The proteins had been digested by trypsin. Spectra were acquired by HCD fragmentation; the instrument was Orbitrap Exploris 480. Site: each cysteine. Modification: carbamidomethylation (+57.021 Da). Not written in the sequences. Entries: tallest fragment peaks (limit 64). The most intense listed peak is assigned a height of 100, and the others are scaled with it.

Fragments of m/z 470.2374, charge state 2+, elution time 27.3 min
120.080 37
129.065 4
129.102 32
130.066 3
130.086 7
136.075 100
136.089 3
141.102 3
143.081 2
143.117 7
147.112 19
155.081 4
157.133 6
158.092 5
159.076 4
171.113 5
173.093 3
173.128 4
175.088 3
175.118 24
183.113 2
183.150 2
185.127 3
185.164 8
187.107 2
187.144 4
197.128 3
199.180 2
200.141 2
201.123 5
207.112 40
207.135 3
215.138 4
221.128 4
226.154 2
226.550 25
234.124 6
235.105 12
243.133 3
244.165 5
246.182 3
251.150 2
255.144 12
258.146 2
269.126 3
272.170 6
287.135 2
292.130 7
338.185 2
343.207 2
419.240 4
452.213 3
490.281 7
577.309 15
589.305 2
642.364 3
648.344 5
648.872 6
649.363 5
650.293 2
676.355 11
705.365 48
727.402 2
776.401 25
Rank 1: YAGASAFPR, probability 99%
Mods: none | Calculated monoisotopic mass: 938.4610 Da | Backbone bonds with an ion: 8 of 8 | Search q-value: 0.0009 | Order not fixed by the main ion series: none
Ion assignments:
y(1)	175.118
y(2)	272.170
y(3)	419.240
y(4)	490.281
y(5)	577.309
y(6)	648.344
y(7)	705.365
y(8)	776.401
b(2)	235.105
b(3)	292.130
y(1)-NH3	158.092
y(2)-NH3	255.144
b(7)-H2O	650.293
a(2)	207.112
internal AG	129.065
internal AS	159.076
internal AGAS	287.135
imm(F)	120.080
imm(Y)	136.075